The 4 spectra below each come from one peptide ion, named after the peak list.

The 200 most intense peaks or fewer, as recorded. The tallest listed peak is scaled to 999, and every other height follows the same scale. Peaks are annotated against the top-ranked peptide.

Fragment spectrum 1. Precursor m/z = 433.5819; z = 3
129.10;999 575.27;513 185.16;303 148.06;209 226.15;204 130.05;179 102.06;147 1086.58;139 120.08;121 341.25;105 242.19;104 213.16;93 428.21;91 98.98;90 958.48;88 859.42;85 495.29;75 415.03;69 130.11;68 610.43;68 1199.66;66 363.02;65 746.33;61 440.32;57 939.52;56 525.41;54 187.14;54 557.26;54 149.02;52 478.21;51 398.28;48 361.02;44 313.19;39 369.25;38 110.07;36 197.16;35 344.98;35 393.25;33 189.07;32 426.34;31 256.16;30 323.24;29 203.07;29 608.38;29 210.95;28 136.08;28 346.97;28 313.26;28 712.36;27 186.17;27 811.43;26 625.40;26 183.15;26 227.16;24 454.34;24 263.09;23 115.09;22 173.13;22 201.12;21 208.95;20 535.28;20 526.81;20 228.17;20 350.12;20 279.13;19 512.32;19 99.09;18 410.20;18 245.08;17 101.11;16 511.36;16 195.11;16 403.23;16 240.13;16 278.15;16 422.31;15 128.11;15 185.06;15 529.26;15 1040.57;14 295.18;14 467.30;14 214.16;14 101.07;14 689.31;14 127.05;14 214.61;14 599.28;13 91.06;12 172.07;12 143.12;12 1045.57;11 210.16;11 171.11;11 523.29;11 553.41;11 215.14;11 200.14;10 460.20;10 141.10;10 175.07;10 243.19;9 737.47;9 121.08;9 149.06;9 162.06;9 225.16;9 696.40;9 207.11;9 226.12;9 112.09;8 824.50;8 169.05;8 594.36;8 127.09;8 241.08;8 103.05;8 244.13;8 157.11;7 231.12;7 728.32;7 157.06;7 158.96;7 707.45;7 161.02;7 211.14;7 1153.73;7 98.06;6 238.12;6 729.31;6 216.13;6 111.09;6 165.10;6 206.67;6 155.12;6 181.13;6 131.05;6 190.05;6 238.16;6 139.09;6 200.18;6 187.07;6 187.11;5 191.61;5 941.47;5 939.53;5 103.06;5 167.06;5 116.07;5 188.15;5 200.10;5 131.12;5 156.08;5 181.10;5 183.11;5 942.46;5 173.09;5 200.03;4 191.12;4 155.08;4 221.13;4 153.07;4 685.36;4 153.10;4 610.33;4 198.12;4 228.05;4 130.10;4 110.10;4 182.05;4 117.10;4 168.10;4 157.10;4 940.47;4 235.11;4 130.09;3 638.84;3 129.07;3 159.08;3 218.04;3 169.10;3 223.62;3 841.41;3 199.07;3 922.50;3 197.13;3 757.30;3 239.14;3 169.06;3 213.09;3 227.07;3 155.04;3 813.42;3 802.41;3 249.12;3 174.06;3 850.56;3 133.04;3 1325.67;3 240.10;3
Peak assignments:
| m/z | ion |
|---|---|
| 148.06 | y1 |
| 263.09 | y2 |
| 350.12 | y3 |
| 478.21 | y4 |
| 575.27 | y5 |
| 689.31 | y6 |
| 746.33 | y7 |
| 859.42 | y8 |
| 958.48 | y9 |
| 1086.58 | y10 |
| 1199.66 | y11 |
| 213.16 | b2 |
| 341.25 | b3 |
| 440.32 | b4 |
| 553.41 | b5 |
| 610.43 | b6 |
| 130.05 | y1-H2O |
| 245.08 | y2-H2O |
| 460.20 | y4-H2O |
| 557.26 | y5-H2O |
| 279.13 | y5-H2O 2+ |
| 728.32 | y7-H2O |
| 729.31 | y7-NH3 |
| 841.41 | y8-H2O |
| 940.47 | y9-H2O |
| 535.28 | y10-NH3 2+ |
| 323.24 | b3-H2O |
| 422.31 | b4-H2O |
| 707.45 | b7-NH3 |
| 185.16 | a2 |
| 313.26 | a3 |
| 525.41 | a5 |
| 143.12 | internal LG-CO |
| 171.11 | internal LG |
| 172.07 | internal GN |
| 175.07 | internal SD-CO |
| 185.06 | internal SD-H2O |
| 198.12 | internal KS-H2O |
| 200.18 | internal KV-CO |
| 203.07 | internal SD |
| 216.13 | internal KS |
| 226.15 | internal PK |
| 228.17 | internal KV |
| 242.19 | internal LK |
| 295.18 | internal PKS-H2O |
| 313.19 | internal PKS |
| 398.28 | internal KVLG |
| 428.21 | internal PKSD |
| 454.34 | internal LKVL |
| 101.11 | Imm-K |
| 102.06 | Imm-E |
| 103.06 | Imm-E iso1 |
| 149.06 | y1 iso1 |
| 186.17 | a2 iso1 |
| 214.16 | b2 iso1 |
| 227.16 | internal PK iso1 |
| 243.19 | internal LK iso1 |
Proposed peptide: VLKVLGNPKSDE
Certainty: 99%
Share of listed intensity explained: 52%
Backbone bonds with an ion: 11 of 11

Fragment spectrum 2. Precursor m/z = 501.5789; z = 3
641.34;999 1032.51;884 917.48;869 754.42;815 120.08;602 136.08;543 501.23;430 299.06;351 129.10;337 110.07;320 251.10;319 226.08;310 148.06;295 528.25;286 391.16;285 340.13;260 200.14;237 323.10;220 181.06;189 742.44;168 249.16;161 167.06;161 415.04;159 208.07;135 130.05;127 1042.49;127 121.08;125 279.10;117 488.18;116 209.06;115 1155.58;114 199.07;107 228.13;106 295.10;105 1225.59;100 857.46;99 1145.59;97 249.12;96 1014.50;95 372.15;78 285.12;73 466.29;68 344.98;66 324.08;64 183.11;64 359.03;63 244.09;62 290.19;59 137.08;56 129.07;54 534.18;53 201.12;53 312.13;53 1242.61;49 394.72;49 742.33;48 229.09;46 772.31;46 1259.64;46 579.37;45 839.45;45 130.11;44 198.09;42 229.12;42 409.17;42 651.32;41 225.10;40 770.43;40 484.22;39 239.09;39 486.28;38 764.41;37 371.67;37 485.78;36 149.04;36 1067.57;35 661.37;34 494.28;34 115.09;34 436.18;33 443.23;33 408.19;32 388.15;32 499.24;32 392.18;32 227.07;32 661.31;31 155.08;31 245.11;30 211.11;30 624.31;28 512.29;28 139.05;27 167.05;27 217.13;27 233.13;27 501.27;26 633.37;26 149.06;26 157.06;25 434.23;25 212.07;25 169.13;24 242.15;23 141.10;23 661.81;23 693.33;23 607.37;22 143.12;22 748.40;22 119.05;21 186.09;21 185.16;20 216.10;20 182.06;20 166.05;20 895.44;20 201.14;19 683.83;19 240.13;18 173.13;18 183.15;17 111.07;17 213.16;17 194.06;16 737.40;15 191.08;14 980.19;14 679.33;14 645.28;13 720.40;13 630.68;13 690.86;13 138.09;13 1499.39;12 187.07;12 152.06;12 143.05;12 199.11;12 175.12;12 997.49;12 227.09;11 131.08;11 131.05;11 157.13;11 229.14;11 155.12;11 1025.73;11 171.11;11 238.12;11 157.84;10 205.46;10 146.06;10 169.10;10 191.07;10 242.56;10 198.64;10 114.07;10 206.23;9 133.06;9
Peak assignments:
| m/z | ion |
|---|---|
| 148.06 | y1 |
| 285.12 | y2 |
| 372.15 | y3 |
| 528.25 | y4 |
| 641.34 | y5 |
| 754.42 | y6 |
| 917.48 | y7 |
| 1032.51 | y8 |
| 1145.59 | y9 |
| 1259.64 | y10 |
| 244.09 | b2 |
| 130.05 | y1-H2O |
| 624.31 | y5-NH3 |
| 1014.50 | y8-H2O |
| 1242.61 | y10-NH3 |
| 226.08 | b2-H2O |
| 227.07 | b2-NH3 |
| 340.13 | b3-H2O |
| 216.10 | a2 |
| 200.14 | internal NL-CO |
| 201.12 | internal LD-CO |
| 225.10 | internal SH |
| 228.13 | internal NL |
| 229.09 | internal NN |
| 229.12 | internal LD |
| 251.10 | internal DY-CO |
| 279.10 | internal DY |
| 392.18 | internal LDY |
| 494.28 | internal IRSH |
| 110.07 | Imm-H |
| 136.08 | Imm-Y |
| 111.07 | Imm-H iso1 |
| 137.08 | Imm-Y iso1 |
| 149.06 | y1 iso1 |
| 201.14 | internal NL-CO iso1 |
| 227.09 | b2-H2O iso1 |
| 229.14 | internal NL iso1 |
Proposed peptide: ENNLDYIIRSHE
Certainty: 99%
Share of listed intensity explained: 52%
Backbone bonds with an ion: 10 of 11
Protein's organism: Homo sapiens

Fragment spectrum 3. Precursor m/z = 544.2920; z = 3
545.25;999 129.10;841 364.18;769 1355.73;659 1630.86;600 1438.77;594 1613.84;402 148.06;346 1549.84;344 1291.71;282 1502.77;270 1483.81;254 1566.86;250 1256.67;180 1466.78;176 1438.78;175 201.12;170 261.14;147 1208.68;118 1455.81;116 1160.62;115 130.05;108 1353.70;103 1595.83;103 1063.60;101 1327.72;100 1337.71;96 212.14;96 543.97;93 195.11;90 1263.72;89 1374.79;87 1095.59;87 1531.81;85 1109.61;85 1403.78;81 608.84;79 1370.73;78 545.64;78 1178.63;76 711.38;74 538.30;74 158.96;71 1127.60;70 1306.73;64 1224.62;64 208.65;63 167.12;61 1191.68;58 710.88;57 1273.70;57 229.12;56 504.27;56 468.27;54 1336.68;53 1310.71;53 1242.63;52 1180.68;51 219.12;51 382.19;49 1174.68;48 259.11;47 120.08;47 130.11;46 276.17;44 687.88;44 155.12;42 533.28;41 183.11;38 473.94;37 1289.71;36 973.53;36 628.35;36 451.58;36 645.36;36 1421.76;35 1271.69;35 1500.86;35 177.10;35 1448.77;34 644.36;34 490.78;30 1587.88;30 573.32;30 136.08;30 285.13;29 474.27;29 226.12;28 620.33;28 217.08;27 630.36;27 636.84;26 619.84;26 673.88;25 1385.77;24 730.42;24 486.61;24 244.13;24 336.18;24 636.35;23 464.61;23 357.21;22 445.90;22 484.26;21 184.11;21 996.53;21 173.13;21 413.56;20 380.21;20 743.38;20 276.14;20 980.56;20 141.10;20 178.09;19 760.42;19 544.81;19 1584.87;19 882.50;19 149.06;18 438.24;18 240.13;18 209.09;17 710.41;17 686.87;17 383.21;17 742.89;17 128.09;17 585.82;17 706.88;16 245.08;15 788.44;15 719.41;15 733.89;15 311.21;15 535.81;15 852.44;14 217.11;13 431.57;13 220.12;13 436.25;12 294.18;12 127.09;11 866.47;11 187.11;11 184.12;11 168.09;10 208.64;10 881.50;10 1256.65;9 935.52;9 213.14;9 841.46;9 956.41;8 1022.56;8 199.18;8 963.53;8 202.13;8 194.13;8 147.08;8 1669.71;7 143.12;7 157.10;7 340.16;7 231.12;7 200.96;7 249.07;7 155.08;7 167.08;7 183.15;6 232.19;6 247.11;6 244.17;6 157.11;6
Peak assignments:
| m/z | ion |
|---|---|
| 148.06 | y1 |
| 261.14 | y2 |
| 504.27 | y4 |
| 866.47 | y7 |
| 1022.56 | y8 |
| 1256.67 | y10 |
| 1355.73 | y11 |
| 1502.77 | y12 |
| 276.14 | b2 |
| 383.21 | b6 2+ |
| 852.44 | b7 |
| 1127.60 | b9 |
| 628.35 | b10 2+ |
| 1370.73 | b11 |
| 1483.81 | b12 |
| 130.05 | y1-H2O |
| 1337.71 | y11-H2O |
| 1438.77 | y12-CH4SO |
| 212.14 | b2-CH4SO |
| 259.11 | b2-NH3 |
| 311.21 | b3-CH4SO |
| 788.44 | b7-CH4SO |
| 1063.60 | b9-CH4SO |
| 619.84 | b10-NH3 2+ |
| 1306.73 | b11-CH4SO |
| 1353.70 | b11-NH3 |
| 1466.78 | b12-NH3 |
| 733.89 | b12-NH3 2+ |
| 1455.81 | a12 |
| 1630.86 | precursor |
| 357.21 | internal KDL |
| 120.08 | Imm-F |
| 149.06 | y1 iso1 |
| 213.14 | b2-CH4SO iso1 |
Proposed peptide: KM[Oxidation]VSFRSKFKDLE
Certainty: 99%
Share of listed intensity explained: 34%
Backbone bonds with an ion: 10 of 12
Protein's organism: Homo sapiens

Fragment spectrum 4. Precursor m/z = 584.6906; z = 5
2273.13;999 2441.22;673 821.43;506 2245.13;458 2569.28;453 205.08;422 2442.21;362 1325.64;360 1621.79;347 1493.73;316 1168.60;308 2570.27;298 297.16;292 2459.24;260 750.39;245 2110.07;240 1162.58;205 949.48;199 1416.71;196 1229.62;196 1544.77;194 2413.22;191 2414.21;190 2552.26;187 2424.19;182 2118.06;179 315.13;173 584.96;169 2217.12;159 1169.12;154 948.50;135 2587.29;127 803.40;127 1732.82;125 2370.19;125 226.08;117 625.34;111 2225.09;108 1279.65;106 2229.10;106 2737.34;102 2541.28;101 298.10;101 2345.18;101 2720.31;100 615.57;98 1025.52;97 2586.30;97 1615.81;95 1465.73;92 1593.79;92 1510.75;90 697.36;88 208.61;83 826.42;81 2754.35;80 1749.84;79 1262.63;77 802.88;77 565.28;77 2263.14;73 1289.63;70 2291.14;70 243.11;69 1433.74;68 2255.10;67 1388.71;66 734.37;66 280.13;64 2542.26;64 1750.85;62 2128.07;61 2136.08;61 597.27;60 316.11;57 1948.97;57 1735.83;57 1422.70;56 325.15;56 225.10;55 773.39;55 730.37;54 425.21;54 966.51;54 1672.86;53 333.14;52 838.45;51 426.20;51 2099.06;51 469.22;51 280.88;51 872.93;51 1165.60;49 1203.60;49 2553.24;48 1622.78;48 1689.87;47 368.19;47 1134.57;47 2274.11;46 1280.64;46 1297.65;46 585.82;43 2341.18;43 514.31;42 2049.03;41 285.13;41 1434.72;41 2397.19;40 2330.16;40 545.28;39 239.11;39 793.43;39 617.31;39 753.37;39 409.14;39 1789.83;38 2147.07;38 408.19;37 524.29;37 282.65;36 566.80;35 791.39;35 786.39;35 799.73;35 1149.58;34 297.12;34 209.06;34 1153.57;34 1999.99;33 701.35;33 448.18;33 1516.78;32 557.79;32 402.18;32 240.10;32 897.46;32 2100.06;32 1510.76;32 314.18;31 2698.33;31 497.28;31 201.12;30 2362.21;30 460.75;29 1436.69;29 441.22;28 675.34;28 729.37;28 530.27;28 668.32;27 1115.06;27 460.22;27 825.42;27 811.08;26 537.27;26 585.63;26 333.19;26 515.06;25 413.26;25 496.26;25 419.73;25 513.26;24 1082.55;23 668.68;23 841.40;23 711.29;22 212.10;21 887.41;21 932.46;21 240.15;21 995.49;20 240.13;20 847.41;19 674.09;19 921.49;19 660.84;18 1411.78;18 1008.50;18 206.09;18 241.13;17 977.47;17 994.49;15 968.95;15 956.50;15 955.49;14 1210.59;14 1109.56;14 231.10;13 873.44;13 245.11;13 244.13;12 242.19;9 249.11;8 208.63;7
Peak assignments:
| m/z | ion |
|---|---|
| 205.08 | y2 |
| 333.14 | y3 |
| 977.47 | y17 2+ |
| 826.42 | y22 3+ |
| 1289.63 | y23 2+ |
| 243.11 | b2 |
| 838.45 | b8 |
| 419.73 | b8 2+ |
| 966.51 | b9 |
| 1297.65 | b12 |
| 1434.72 | b13 |
| 545.28 | b15 3+ |
| 2128.07 | b19 |
| 2291.14 | b20 |
| 2459.24 | b22 |
| 315.13 | y3-H2O |
| 316.11 | y3-NH3 |
| 802.88 | y14-H2O 2+ |
| 968.95 | y17-NH3 2+ |
| 225.10 | b2-H2O |
| 226.08 | b2-NH3 |
| 325.15 | b3-NH3 |
| 425.21 | b4-H2O |
| 426.20 | b4-NH3 |
| 750.39 | b7-NH3 |
| 821.43 | b8-NH3 |
| 948.50 | b9-H2O |
| 949.48 | b9-NH3 |
| 566.80 | b11-H2O 2+ |
| 1279.65 | b12-H2O |
| 1280.64 | b12-NH3 |
| 1416.71 | b13-H2O |
| 1544.77 | b14-H2O |
| 773.39 | b14-NH3 2+ |
| 1615.81 | b15-H2O |
| 872.93 | b16-NH3 2+ |
| 2110.07 | b19-H2O |
| 2273.13 | b20-H2O |
| 2370.19 | b21-H2O |
| 2441.22 | b22-H2O |
| 2569.28 | b23-H2O |
| 2698.33 | b24-NH3 |
| 2754.35 | b25-H2O |
| 314.18 | a3 |
| 2263.14 | a20 |
| 201.12 | internal VT |
| 239.11 | internal TH |
| 240.13 | internal PAA |
| 285.13 | internal FH |
| 297.16 | internal AQP |
| 368.19 | internal PAAQ |
| 402.18 | internal THY |
| 460.22 | internal QPSF |
| 469.22 | internal PSFH |
| 530.27 | internal KTHY |
| 597.27 | internal PSFHQ |
| 206.09 | y2 iso1 |
| 2442.21 | b22-H2O iso1 |
| 2570.27 | b23-H2O iso1 |
Proposed peptide: QNVTRPAAQPSFHQAQKTHYPAQQGE
Certainty: 99%
Share of listed intensity explained: 47%
Backbone bonds with an ion: 13 of 25
Protein's organism: Homo sapiens

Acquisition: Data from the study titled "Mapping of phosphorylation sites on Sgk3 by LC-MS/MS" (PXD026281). Source species: Homo sapiens. The study maps phosphorylation sites on recombinant human Sgk3 kinase purified from two expression hosts, insect Sf9 cells and human HEK 293T cells, to check stimulation loop, turn motif and hydrophobic motif phosphorylation. Each purified protein was digested with GluC and analysed by LC-MS/MS. Affinity- and ion-exchange-purified Sgk3 was reduced, alkylated with iodoacetamide, digested with GluC in urea/ammonium bicarbonate, and desalted on C18 stagetips. Nano-LC on a C18 column with a 60 min gradient, then data-dependent HCD on a Q Exactive HF or HF-X. Experimental condition: strain: HEK 293T cells (expression host); material: purified recombinant Sgk3 protein; extract: GluC digest. Protease: Glu-C. Peaks come from MaxQuant's processed lists, in which most multiply charged fragments are given as 1+.